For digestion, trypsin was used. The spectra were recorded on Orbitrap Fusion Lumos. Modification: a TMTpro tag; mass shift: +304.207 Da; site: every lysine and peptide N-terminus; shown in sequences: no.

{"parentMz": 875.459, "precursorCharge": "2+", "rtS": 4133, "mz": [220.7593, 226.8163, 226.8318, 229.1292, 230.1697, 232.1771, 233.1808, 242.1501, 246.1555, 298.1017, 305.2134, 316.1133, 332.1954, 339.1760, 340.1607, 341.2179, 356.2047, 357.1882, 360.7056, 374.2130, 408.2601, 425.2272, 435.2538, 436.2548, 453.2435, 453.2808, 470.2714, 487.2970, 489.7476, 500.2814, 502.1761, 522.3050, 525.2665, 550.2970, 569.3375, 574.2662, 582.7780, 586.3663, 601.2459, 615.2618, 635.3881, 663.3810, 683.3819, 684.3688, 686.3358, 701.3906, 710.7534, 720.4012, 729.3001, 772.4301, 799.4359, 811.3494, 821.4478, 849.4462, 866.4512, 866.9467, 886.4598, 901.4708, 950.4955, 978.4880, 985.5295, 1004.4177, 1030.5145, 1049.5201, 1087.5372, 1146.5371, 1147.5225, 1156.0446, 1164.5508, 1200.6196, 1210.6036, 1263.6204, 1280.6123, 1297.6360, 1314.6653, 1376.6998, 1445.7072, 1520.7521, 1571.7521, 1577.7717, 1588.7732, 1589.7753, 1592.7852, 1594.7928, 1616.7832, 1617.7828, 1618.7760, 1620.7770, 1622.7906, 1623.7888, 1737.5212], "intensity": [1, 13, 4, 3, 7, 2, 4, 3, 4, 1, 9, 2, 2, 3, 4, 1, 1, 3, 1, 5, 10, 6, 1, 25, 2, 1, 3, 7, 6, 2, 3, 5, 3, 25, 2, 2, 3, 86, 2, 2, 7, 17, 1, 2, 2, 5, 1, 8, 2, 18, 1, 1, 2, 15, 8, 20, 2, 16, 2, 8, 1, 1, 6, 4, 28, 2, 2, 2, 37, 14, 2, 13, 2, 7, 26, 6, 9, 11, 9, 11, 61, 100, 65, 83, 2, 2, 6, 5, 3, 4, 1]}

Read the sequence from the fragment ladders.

With m/z 875.459 and charge 2+, the precursor has a neutral mass of 1748.903 Da.

In the y series, reading runs from the C-terminus and begins at water plus a proton (19.018):
y2 246.1555: +227.1377 = maybe A + R, or L/I + N, or Q + V; order not shown
y3 374.2130: +128.0575 = Q
y4 487.2970: +113.0840 = L/I
y5 586.3663: +99.0693 = V
y6 701.3906: +115.0243 = D
y7 772.4301: +71.0395 = A
y8 901.4708: +129.0407 = E
y9 1030.5145: +129.0437 = E
y10 1087.5372: +57.0227 = G
y11 1200.6196: +113.0824 = L/I
y12 1314.6653: +114.0457 = N
Interval from the last y ion to the full peptide (MH+): 435.25 = M with the terminal +304.21

The b series goes from the N-terminus, and its starting value is a proton (1.007):
b1 436.2548: +435.2475 = M with the terminal +304.21
b2 550.2970: +114.0422 = N
b3 663.3810: +113.0840 = L/I
b4 720.4012: +57.0202 = G
b5 849.4462: +129.0450 = E
b6 978.4880: +129.0418 = E
b7 1049.5201: +71.0321 = A
b8 1164.5508: +115.0307 = D
b9 1263.6204: +99.0696 = V
b10 1376.6998: +113.0794 = L/I
Between the last b ion and the whole peptide (MH+ - H2O): 355.20 = a stretch of undetermined residues

Sequence with mass gaps: MNLGEEADVLQ{227.1377}. Mass does not tell L from I, so L stands for either.

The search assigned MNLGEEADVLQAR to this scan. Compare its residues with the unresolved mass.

The gap of 227.1377 is AR, calculated 227.138.
The whole peptide comes to 1748.905 Da, against 1748.903 measured.

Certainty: very strong
Ion assignments: 246.16 y2 | 374.21 y3 | 487.30 y4 | 586.37 y5 | 701.39 y6 | 772.43 y7 | 901.47 y8 | 1030.51 y9 | 1087.54 y10 | 1200.62 y11 | 1314.67 y12 | 436.25 b1 | 550.30 b2 | 663.38 b3 | 720.40 b4 | 849.45 b5 | 978.49 b6 | 1049.52 b7 | 1164.55 b8 | 1263.62 b9 | 1376.70 b10 | 229.13 y2-NH3 | 356.20 y3-H2O | 357.19 y3-NH3 | 470.27 y4-NH3 | 569.34 y5-NH3 | 683.38 y6-H2O | 684.37 y6-NH3 | 1297.64 y12-NH3 | 1146.54 b8-H2O | 1147.52 b8-NH3 | 408.26 a1 | 522.31 a2 | 635.39 a3 | 821.45 a5 | 950.50 a6 | 866.45 p-H2O^2 | 866.95 p-NH3^2 | 242.15 int(LQ) | 298.10 int(GEE-H2O) | 316.11 int(GEE) | 341.22 int(VLQ) | 305.21 cleaved tag